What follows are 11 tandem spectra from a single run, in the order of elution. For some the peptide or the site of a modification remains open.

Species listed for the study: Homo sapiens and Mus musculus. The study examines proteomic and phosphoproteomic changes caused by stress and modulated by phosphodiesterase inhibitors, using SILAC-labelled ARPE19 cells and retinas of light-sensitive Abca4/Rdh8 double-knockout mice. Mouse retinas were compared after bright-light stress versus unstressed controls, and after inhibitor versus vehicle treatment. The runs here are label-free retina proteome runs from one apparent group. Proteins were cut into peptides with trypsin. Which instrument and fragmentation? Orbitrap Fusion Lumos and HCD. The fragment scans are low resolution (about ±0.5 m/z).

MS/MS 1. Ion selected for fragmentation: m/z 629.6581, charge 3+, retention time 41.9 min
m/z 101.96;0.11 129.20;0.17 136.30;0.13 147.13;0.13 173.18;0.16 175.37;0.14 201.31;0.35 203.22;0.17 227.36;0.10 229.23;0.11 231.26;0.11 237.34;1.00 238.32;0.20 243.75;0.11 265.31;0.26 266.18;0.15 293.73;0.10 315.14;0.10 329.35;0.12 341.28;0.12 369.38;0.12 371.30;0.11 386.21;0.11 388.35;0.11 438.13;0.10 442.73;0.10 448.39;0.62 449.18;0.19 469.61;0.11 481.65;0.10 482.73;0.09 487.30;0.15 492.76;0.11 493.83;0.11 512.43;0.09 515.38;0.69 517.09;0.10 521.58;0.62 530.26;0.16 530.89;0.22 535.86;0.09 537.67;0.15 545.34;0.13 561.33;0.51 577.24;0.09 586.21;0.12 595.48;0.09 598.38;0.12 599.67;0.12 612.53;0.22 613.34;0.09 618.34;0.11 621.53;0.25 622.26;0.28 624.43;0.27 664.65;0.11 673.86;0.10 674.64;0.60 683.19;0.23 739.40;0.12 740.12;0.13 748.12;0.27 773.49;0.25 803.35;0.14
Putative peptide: no peptide assigned

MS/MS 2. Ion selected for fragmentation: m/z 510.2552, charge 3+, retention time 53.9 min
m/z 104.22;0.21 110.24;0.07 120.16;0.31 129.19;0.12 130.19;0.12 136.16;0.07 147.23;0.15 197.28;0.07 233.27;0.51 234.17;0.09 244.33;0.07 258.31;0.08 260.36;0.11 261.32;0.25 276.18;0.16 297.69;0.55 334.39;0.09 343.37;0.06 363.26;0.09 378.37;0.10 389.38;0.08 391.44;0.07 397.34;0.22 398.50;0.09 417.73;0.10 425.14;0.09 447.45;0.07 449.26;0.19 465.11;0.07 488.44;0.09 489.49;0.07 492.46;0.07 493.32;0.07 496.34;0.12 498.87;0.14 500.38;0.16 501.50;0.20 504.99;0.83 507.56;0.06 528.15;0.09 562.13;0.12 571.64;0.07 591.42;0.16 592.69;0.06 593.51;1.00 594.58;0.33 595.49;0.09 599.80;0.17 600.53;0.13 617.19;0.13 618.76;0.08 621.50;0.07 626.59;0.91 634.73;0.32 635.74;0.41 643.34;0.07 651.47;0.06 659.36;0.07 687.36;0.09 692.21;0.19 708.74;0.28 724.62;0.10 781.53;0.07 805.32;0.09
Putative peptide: LFQEDN[Deamidated]GMPVHLK
Chance of being right: 0.98
Also possible: none close
Modifications: deamidation on N6
Stretches of unproven order: E4-N6
Marked peaks: 104.22 [Imm-M] | 110.24 [Imm-H] | 120.16 [Imm-F] | 129.19 [y1-H2O] | 147.23 [y1] | 233.27 [a2] | 260.36 [y2] | 261.32 [b2 or y7³⁺] | 389.38 [b3] | 391.44 [y7²⁺] | 397.34 [y3] | 496.34 [y4] | 500.38 [b4-H2O] | 593.51 [y5] | 594.58 [y5 iso1] | 634.73 [y11²⁺] | 635.74 [b11²⁺] | 692.21 [b12²⁺] | 708.74 [y12²⁺] | 724.62 [y6] | 781.53 [y7] | 805.32 [b7]

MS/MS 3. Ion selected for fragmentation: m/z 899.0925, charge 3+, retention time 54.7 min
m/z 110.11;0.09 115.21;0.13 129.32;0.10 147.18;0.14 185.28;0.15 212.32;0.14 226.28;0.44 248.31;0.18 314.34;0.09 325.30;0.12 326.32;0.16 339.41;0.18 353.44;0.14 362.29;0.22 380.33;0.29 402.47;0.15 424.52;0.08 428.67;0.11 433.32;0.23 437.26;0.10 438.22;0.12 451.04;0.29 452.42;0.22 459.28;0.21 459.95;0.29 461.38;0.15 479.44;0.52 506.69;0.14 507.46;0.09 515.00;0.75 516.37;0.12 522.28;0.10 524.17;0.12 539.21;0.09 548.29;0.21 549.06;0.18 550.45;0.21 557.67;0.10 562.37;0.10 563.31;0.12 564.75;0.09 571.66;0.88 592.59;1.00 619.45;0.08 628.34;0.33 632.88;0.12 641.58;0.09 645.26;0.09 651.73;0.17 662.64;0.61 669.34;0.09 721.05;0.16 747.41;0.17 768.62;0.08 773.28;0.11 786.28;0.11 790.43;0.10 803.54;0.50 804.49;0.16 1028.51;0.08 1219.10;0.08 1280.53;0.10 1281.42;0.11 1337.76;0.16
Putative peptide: LEHVLPNPQLLC[Carbamidomethyl]C[Carbamidomethyl]DNTQNDANTK with an M+1 precursor
Chance of being right: 0.80
Also possible: LEHVLPNPQLLC[Carbamidomethyl]C[Carbamidomethyl]DN[Deamidated]TQNDANTK (0.05); another sequence or form (0.15)
Marked peaks (best match): 110.11 [Imm-H] | 147.18 [y1] | 248.31 [y2] | 362.29 [y3] | 380.33 [b3] | 402.47 [b7²⁺] | 433.32 [y4] | 451.04 [b8²⁺] | 461.38 [b4-H2O] | 479.44 [b4] | 515.00 [b9²⁺] | 548.29 [y5] | 571.66 [b10²⁺] | 592.59 [b5] | 628.34 [b11²⁺] | 662.64 [y6] | 721.05 [y12²⁺] | 768.62 [y13-H2O²⁺] | 790.43 [y7] | 803.54 [b7] | 804.49 [b7 iso1] | 1280.53 [y11]

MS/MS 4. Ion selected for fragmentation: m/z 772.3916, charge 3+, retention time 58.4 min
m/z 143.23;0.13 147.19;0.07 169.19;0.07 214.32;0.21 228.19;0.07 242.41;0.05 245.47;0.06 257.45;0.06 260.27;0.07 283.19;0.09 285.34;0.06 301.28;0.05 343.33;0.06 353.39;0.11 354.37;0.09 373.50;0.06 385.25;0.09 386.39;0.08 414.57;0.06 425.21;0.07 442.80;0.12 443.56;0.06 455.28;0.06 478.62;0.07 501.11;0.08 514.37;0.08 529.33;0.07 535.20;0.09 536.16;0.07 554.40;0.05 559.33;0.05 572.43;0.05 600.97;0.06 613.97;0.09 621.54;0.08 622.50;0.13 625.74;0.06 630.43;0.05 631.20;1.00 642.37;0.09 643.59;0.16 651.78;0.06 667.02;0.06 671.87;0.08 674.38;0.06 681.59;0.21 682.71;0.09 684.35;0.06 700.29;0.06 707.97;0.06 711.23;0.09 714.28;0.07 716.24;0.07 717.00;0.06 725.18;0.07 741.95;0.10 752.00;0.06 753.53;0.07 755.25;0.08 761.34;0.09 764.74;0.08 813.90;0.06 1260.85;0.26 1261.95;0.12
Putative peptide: QKEQLQQC[Carbamidomethyl]QAEEEAGLLRR with an M+1 precursor
Chance of being right: 0.65
Also possible: another sequence or form (0.35)
Marked peaks: 343.33 [y6²⁺] | 514.37 [b4] | 572.43 [y10²⁺] | 741.95 [b12-H2O²⁺]

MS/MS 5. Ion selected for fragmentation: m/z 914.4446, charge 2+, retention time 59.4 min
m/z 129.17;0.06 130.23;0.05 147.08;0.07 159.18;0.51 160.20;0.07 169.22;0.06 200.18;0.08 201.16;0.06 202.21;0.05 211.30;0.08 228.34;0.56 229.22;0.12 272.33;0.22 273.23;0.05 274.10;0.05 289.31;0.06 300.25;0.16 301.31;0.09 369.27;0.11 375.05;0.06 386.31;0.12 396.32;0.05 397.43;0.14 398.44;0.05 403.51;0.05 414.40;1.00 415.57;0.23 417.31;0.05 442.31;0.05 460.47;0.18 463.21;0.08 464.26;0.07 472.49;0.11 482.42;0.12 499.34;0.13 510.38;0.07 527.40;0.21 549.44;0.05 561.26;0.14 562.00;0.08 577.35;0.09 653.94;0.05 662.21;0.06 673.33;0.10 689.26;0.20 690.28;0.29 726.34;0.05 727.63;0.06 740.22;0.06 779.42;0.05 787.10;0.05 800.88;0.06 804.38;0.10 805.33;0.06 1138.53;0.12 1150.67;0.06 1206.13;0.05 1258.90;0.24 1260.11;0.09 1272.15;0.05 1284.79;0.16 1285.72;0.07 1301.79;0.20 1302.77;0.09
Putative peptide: LNWIYYK[Carbamyl]DQTGNNR
Chance of being right: 0.90
Also possible: none close
Modifications: carbamylation on K7
Stretches of unproven order: L1-N2, Y6-K7, G11-N12, N13-R14
Marked peaks: 159.18 [Imm-W] | 200.18 [a2] | 211.30 [b2-NH3] | 228.34 [b2] | 272.33 [y2-NH3] | 289.31 [y2] | 386.31 [a3] | 396.32 [b3-H2O] | 397.43 [b3-NH3] | 414.40 [b3] | 415.57 [b3 iso1] | 442.31 [y4-H2O] | 460.47 [y4] | 499.34 [a4] | 510.38 [b4-NH3] | 527.40 [b4] | 561.26 [y5] | 673.33 [b5-NH3] | 689.26 [y6] | 690.28 [b5] | 800.88 [y12²⁺] | 804.38 [y7] | 805.33 [y7 iso1] | 1138.53 [y9] | 1301.79 [y10] | 1302.77 [y10 iso1]

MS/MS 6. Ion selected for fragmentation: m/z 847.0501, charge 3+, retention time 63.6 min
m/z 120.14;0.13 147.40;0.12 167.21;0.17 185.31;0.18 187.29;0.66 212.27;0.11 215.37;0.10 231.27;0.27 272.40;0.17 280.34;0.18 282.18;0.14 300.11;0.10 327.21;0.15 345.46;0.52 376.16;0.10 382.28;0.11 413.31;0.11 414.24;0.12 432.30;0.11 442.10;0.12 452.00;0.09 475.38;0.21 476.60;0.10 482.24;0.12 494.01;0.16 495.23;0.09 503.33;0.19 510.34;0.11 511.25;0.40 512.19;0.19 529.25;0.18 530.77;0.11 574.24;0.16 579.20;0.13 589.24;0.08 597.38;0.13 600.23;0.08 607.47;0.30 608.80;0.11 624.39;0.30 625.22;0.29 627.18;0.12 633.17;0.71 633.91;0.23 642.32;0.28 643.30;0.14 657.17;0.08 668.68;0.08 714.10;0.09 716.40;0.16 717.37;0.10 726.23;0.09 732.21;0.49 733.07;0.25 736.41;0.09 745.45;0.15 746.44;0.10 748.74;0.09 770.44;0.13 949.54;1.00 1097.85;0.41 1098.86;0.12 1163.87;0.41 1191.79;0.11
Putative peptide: DDNPSLPPFERPEAEAMC[Carbamidomethyl]TSFK with an M+1 precursor
Chance of being right: 0.25
Also possible: another sequence or form (0.75)
Marked peaks: 120.14 [Imm-F] | 327.21 [b3-H2O] | 414.24 [a4] | 442.10 [b4] | 482.24 [y4] | 511.25 [b5-H2O] | 529.25 [b5] | 624.39 [b6-H2O or y5-H2O] | 633.17 [y16³⁺] | 642.32 [y5 or b6] | 714.10 [y12²⁺] | 732.21 [y19³⁺] | 1097.85 [y19²⁺]

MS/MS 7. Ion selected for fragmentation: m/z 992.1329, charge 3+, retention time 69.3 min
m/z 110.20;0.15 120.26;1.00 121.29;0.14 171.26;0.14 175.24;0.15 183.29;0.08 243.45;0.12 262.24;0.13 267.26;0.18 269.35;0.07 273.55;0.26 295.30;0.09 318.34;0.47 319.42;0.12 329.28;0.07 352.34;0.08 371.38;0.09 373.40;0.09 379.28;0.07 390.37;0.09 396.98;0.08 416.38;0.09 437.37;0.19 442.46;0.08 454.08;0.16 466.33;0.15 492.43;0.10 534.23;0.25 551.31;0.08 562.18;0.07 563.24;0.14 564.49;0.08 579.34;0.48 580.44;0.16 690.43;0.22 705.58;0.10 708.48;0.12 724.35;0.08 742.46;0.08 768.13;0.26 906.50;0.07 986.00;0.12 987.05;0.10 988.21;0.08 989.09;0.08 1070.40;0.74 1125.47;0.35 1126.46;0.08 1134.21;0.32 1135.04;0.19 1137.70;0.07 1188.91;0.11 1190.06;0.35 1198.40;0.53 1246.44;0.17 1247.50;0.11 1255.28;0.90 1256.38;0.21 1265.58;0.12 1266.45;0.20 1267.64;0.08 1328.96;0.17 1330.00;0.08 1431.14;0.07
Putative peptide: IGFFNQQYAEQ[Ammonia-loss]LRMEETPTEYLQR
Chance of being right: 0.55
Also possible: another sequence or form (0.45)
Marked peaks: 120.26 [Imm-F] | 171.26 [b2] | 175.24 [y1] | 318.34 [b3] | 416.38 [y3] | 437.37 [a4] | 454.08 [y7²⁺] | 551.31 [a5] | 579.34 [y4 or b5] | 690.43 [y5-H2O or b6-NH3] | 708.48 [y5] | 768.13 [y12-H2O²⁺] | 906.50 [y7] | 1070.40 [y17²⁺] | 1134.21 [b19²⁺] | 1255.28 [y20²⁺] | 1265.58 [y10] | 1431.14 [y23²⁺]

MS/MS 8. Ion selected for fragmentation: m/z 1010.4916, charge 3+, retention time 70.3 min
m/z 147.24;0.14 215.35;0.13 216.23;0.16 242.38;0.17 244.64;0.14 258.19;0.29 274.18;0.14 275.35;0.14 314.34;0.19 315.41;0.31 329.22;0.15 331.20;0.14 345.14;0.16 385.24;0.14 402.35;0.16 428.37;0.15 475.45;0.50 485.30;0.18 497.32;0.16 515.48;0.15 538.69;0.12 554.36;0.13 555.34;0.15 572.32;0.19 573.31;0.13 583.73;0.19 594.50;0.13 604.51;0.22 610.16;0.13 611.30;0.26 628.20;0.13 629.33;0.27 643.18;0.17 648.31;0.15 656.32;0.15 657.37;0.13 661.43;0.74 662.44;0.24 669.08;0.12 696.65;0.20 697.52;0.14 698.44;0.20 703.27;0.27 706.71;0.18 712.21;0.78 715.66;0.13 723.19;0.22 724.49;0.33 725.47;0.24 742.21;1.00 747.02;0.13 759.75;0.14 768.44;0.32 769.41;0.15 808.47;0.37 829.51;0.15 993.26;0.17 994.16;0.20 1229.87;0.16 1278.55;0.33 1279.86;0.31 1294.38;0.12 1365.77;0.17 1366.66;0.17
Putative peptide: SGLSQVNQHDIDQLQSDAVNAFGESLQK with an M+1 precursor
Chance of being right: 0.70
Also possible: another sequence or form (0.30)
Marked peaks: 147.24 [y1] | 258.19 [b3] | 331.20 [y6²⁺] | 345.14 [b4] | 475.45 [y4] | 497.32 [y9²⁺] | 554.36 [b6-H2O] | 555.34 [b6-NH3] | 572.32 [b6] | 604.51 [y5] | 661.43 [y6] | 662.44 [y6 iso1] | 712.21 [b13²⁺] | 768.44 [b14²⁺] | 808.47 [y7] | 1278.55 [y12 or y23²⁺] | 1365.77 [y13] | 1366.66 [y13 iso1]

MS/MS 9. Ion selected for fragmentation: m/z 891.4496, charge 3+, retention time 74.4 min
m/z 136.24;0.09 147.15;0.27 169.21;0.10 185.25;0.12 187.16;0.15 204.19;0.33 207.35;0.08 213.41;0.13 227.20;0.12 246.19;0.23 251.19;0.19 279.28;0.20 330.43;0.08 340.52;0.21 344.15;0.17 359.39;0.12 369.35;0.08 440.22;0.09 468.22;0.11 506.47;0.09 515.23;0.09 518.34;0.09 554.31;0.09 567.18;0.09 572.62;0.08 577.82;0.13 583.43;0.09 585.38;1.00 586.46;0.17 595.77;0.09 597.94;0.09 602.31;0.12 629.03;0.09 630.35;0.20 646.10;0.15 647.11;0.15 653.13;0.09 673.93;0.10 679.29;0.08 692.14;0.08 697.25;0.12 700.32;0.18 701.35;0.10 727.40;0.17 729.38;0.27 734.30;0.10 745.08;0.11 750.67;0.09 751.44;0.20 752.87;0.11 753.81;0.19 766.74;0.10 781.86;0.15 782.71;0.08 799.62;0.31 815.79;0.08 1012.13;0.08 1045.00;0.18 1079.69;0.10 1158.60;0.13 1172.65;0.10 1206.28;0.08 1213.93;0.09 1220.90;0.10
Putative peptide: DYVDHVSQVEPVDGVVLVDPELVK + a sodium ion in place of a proton (+21.982 Da) (site open)
Chance of being right: 0.90
Also possible: none close
Marked peaks: 136.24 [Imm-Y] | 147.15 [y1] | 246.19 [y2] | 251.19 [a2] | 279.28 [b2] | 359.39 [y3] | 506.47 [y9²⁺] | 585.38 [y5] | 586.46 [y5 iso1] | 602.31 [a5] | 630.35 [b5] | 653.13 [y12²⁺] | 700.32 [y6] | 701.35 [y6 iso1] | 729.38 [b6] | 781.86 [b14²⁺] | 799.62 [y7] | 815.79 [y15²⁺] | 1172.65 [b10]

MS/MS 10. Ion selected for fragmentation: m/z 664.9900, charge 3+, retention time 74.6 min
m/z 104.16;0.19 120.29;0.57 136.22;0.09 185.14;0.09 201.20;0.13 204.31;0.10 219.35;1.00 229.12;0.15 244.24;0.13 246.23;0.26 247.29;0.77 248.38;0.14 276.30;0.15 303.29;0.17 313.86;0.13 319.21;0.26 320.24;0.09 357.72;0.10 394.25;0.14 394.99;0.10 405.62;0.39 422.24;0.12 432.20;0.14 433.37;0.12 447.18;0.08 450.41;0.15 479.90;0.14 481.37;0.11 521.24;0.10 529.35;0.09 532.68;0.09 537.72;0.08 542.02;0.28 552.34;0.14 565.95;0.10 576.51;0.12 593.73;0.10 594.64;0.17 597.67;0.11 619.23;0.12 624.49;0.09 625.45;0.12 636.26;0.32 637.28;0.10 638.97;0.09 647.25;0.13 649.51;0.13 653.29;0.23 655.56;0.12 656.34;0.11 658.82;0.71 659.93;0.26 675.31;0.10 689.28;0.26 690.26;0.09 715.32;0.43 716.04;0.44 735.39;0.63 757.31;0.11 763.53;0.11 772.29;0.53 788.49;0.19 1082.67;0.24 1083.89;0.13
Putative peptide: MNGFIDQ[Deamidated]IDGIVHFETR
Chance of being right: 0.55
Also possible: MNGFIDQIDGIVHFETR with an M+1 precursor (0.35)
Marked peaks (best match): 104.16 [Imm-M] | 120.29 [Imm-F] | 229.12 [b2-NH3] | 246.23 [b2] | 276.30 [y2] | 303.29 [b3] | 394.99 [y6²⁺] | 405.62 [y3] | 432.20 [b4-H2O] | 450.41 [b4] | 479.90 [y8²⁺] | 537.72 [y9²⁺ or b10-H2O²⁺] | 552.34 [y4] | 653.29 [b12²⁺] | 658.82 [y11²⁺] | 689.28 [y5] | 690.26 [y5 iso1] | 716.04 [y12²⁺] | 772.29 [y13²⁺] | 788.49 [y6]

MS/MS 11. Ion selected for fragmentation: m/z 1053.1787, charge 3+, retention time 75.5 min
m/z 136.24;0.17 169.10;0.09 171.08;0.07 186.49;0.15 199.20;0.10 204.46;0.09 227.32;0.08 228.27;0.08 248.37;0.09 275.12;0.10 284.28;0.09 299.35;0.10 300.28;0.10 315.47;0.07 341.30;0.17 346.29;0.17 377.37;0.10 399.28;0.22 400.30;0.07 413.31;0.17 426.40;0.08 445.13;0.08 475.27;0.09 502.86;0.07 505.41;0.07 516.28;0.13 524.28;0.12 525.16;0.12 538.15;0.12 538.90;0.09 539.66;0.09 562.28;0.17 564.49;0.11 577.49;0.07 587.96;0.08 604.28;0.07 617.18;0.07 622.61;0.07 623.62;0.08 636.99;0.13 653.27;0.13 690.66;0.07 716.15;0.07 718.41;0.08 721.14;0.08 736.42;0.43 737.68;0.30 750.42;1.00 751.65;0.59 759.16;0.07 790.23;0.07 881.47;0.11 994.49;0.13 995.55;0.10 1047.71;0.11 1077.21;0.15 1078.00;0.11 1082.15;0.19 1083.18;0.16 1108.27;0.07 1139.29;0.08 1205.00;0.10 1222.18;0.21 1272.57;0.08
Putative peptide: VVLHDGDPNEPVSDYINANIIMPEFETK with an M+1 precursor
Chance of being right: 0.70
Also possible: VVLHDGDPNEPVSDYINAN[Deamidated]IIMPEFETK (0.10); another sequence or form (0.20)
Marked peaks (best match): 136.24 [Imm-Y] | 171.08 [a2] | 199.20 [b2] | 284.28 [a3] | 377.37 [y3] | 524.28 [y4] | 538.90 [b10²⁺] | 636.99 [b12²⁺] | 653.27 [y5] | 718.41 [b7-H2O] | 736.42 [b7] | 737.68 [b14²⁺] | 750.42 [y6] | 881.47 [y7] | 994.49 [y8] | 995.55 [y8 iso1] | 1082.15 [b20²⁺] | 1272.57 [b12]